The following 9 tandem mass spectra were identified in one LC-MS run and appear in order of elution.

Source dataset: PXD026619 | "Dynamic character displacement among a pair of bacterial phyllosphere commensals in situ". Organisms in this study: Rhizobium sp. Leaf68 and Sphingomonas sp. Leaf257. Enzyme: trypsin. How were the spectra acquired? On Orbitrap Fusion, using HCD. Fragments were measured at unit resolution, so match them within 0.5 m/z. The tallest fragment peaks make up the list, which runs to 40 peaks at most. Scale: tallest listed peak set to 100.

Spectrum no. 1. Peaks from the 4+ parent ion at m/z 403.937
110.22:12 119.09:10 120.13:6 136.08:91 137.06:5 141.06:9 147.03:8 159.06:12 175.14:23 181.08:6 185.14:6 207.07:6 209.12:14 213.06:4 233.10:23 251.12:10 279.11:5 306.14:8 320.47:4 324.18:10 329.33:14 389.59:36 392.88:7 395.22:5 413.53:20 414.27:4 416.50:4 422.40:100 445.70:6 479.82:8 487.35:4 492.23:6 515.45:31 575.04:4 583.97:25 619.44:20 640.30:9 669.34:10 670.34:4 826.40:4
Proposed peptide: YDPAHADWPNRDR - 99%
Interpreted peaks:
y1	175.14
y5(2+)	329.33
y6(2+)	422.40
y7(2+)	479.82
y8(2+)	515.45
y9(2+)	583.97
y9(3+)	389.59
y10(2+)	619.44
y11(3+)	445.70
b2	279.11
y5-17	640.30
y6-17	826.40
a2	251.12
y10(3+) or y6-18(2+)	413.53
immonium H	110.22
immonium Y	136.08
immonium W	159.06

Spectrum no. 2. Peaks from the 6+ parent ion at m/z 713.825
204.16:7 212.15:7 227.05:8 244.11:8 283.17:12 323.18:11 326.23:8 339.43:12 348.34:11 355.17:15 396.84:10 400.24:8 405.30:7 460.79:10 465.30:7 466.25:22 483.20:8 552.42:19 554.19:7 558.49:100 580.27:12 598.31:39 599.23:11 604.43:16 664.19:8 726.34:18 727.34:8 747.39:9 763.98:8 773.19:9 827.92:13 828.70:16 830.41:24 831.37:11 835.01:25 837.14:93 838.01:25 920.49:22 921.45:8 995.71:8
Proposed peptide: NERPTPPQPEQQQDMPGQTEAMDPRPDHGEHSYVGHGK - 90%
Interpreted peaks:
y2	204.16
y7	747.39
y11(2+)	604.43
y15(2+)	837.14
y23(3+)	835.01
b2	244.11
b3	400.24
b5	598.31
b6(2+)	348.34
b7(2+)	396.84
b8	920.49
b8(2+)	460.79
y3-18	323.18
b2-17	227.05
b5-18	580.27
b5 isotope	599.23
b8 isotope	921.45

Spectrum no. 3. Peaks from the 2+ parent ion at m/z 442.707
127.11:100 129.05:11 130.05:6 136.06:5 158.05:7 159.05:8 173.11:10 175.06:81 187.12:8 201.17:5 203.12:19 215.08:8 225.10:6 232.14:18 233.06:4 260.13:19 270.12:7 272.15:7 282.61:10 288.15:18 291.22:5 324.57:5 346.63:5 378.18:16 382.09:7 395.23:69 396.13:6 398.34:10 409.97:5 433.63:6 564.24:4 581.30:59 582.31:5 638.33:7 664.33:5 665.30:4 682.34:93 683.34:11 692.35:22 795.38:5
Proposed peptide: AMTWYGR - 99%
Interpreted peaks:
y2	232.14
y3	395.23
y4	581.30
y4(2+)	291.22
y5	682.34
b2	203.12
y1-17	158.05
y2-17	215.08
y3-17	378.18
y4-17	564.24
y5-18	664.33
y6-18	795.38
y6-18(2+)	398.34
b6-18	692.35
a2 or y1	175.06
immonium Y	136.06
immonium W	159.05
y3 isotope	396.13
y4 isotope	582.31
y5 isotope	683.34

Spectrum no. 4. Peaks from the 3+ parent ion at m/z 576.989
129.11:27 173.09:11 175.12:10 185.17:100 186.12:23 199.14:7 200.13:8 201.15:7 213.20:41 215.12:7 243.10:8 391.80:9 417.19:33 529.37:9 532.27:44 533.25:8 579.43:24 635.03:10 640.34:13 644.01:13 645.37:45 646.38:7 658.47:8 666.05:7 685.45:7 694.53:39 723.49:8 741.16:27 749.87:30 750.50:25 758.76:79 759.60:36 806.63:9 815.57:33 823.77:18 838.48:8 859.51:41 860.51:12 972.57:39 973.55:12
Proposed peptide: VLETEGKLTLLDQNR - 99%
Interpreted peaks:
y1	175.12
y3	417.19
y4	532.27
y5	645.37
y7	859.51
y8	972.57
y10(2+)	579.43
y11(2+)	644.01
y12(2+)	694.53
y13(2+)	758.76
y14(2+)	815.57
b2	213.20
y11-18(2+)	635.03
y12-18(2+)	685.45
y14-18(2+)	806.63
a2	185.17
y4 isotope	533.25
y5 isotope	646.38
y7 isotope	860.51
y8 isotope	973.55

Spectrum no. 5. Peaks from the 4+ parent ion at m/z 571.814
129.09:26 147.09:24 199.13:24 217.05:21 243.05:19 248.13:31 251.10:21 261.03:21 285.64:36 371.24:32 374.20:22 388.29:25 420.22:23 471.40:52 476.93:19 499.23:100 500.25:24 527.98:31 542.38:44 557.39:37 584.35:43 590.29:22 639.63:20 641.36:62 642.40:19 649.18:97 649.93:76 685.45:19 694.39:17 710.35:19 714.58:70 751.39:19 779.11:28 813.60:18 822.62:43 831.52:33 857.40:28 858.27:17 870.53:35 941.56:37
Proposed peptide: RVDQAASEMELIAGQKPVITK - 99%
Interpreted peaks:
y1	147.09
y2	248.13
y5	557.39
y6	685.45
y7	813.60
y8	870.53
y9	941.56
y9(2+)	471.40
y10(2+)	527.98
y11(2+)	584.35
y12(2+)	649.18
y13(2+)	714.58
y13(3+)	476.93
y14(2+)	779.11
y15(2+)	822.62
b3	371.24
b4	499.23
b5(2+)	285.64
b6	641.36
b8	857.40
a1 or y1-18	129.09
b7-18 or y20(3+)	710.35
b4 isotope	500.25
b6 isotope	642.40
b8 isotope	858.27

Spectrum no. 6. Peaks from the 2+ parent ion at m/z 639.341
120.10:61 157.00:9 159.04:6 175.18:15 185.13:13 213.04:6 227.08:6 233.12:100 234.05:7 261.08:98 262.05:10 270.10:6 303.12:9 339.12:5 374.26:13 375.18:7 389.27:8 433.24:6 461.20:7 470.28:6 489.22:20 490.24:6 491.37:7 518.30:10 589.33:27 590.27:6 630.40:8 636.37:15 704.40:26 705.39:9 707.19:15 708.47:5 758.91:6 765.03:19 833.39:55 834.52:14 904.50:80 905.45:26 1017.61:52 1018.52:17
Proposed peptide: FLIAEDAELTR - 99%
Interpreted peaks:
y1	175.18
y3	389.27
y4	518.30
y5	589.33
y6	704.40
y7	833.39
y8	904.50
y9	1017.61
b2	261.08
b3	374.26
a2	233.12
precursor-18(2+)	630.40
y5 isotope	590.27
y6 isotope	705.39
y7 isotope	834.52
y8 isotope	905.45
y9 isotope	1018.52

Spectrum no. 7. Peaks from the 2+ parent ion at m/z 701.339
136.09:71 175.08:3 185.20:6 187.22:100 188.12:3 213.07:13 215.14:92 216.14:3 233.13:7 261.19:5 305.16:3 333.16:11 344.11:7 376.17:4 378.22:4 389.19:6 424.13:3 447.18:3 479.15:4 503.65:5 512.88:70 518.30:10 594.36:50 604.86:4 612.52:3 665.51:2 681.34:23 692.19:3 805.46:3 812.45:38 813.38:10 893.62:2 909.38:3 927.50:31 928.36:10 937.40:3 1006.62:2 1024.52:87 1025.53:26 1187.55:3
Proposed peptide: TLYPDMYETLR - 99%
Interpreted peaks:
y1	175.08
y3	389.19
y4	518.30
y5	681.34
y6	812.45
y7	927.50
y8	1024.52
y8(2+)	512.88
y9	1187.55
y9(2+)	594.36
b2	215.14
b3	378.22
y7-18	909.38
y8-18	1006.62
a2	187.22
a4	447.18
immonium Y	136.09
y6 isotope	813.38
y7 isotope	928.36
y8 isotope	1025.53

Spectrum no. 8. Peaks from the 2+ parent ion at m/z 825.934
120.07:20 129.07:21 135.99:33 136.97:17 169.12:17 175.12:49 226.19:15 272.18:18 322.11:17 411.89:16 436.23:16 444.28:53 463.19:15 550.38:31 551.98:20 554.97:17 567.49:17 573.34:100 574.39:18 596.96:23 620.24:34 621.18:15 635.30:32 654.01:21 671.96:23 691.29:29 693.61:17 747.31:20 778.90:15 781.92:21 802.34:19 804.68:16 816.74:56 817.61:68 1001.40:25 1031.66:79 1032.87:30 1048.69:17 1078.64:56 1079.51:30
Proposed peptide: ASSAFRPVFDELGVR - 90%
Interpreted peaks:
y1	175.12
y4	444.28
y5	573.34
y9	1031.66
b6	620.24
b10	1078.64
a5	436.23
precursor-18(2+)	816.74
immonium F	120.07
y5 isotope	574.39
b6 isotope	621.18
b10 isotope	1079.51

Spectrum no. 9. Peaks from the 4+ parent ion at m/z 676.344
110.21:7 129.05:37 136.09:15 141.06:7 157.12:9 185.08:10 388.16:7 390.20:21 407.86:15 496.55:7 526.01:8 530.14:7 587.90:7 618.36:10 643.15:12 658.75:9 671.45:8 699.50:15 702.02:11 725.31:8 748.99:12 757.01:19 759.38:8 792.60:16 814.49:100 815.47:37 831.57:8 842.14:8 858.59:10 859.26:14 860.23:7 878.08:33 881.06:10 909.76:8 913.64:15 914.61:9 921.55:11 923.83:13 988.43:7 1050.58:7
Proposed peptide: AGGSDAAAQKYVADLYAHVPVLDSGAR - 99%
Interpreted peaks:
y4	390.20
y6	618.36
y8	814.49
y8(2+)	407.86
y9	913.64
y10	1050.58
y10(2+)	526.01
y12(2+)	643.15
y14(2+)	757.01
y15(2+)	792.60
y16(2+)	842.14
y17(2+)	923.83
y18(3+)	658.75
y20(3+)	725.31
y26(3+)	878.08
b2	129.05
b5	388.16
b7	530.14
y1-18	157.12
y13(2+) or y7-18	699.50
immonium H	110.21
immonium Y	136.09
y8 isotope	815.47
y9 isotope	914.61